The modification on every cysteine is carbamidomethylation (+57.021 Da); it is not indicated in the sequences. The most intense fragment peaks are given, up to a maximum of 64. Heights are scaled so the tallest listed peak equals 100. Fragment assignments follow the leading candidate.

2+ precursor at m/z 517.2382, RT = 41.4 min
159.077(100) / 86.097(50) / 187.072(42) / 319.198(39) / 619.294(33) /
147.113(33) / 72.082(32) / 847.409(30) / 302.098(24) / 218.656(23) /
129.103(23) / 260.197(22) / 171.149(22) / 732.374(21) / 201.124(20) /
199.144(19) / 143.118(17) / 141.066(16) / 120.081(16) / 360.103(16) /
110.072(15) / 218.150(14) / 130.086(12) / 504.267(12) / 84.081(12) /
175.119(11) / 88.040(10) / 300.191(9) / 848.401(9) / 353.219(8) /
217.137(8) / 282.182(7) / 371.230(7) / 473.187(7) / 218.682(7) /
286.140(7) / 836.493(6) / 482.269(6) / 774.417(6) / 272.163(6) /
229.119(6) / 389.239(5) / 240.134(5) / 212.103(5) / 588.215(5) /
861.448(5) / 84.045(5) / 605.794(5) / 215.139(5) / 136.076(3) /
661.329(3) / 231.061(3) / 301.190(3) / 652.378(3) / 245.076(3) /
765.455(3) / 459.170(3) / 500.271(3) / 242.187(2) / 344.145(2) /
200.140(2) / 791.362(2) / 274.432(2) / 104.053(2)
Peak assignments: 147.113 [y1], 260.197 [y2], 389.239 [y3], 504.267 [y4], 619.294 [y5], 732.374 [y6], 847.409 [y7], 187.072 [b2], 302.098 [b3], 129.103 [y1-H2O], 130.086 [y1-NH3], 242.187 [y2-H2O], 371.230 [y3-H2O], 88.040 [a1], 159.077 [a2], 201.124 [int(DI-CO)], 229.119 [int(DI)], 231.061 [int(DD)], 245.076 [int(DE)], 344.145 [int(DID)], 360.103 [int(DDE)], 459.170 [int(DIDD)], 473.187 [int(IDDE)], 84.045 [imm E-H2O], 84.081 [imm K-NH3], 86.097 [imm L/I]
Rank 1: DADIDDELK, confident
Modifications: none
Theoretical neutral mass: 1032.4611 Da
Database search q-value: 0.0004
Protein: GH21490p (Dmel\CG6484, Q7K3P6)
Protein positions: 212-220

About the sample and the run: Organism of origin: Drosophila melanogaster. Experimental condition: material: flight muscle. Proteins were proteolysed with trypsin. Fragmentation: HCD; instrument: Q Exactive HF.